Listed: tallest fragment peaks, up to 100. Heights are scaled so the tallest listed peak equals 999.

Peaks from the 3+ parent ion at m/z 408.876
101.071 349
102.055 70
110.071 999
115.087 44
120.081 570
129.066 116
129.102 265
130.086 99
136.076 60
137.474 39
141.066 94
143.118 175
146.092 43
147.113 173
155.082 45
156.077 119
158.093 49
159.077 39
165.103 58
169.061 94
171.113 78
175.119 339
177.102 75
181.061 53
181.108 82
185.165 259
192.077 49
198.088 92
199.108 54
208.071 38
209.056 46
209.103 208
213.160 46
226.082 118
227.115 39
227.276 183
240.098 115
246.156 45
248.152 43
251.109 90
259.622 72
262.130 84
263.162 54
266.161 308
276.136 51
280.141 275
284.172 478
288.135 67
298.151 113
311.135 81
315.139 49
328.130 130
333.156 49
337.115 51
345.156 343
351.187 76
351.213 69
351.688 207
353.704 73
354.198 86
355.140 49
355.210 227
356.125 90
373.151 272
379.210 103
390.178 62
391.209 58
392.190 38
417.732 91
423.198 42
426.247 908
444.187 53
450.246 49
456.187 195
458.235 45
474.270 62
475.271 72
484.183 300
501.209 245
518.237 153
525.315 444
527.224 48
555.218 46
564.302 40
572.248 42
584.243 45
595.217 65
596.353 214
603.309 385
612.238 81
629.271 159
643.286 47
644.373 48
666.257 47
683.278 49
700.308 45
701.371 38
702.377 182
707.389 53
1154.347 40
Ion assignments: none
Rank 1: unidentified

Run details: Peptides were generated by digestion with trypsin. Fragmentation used: HCD.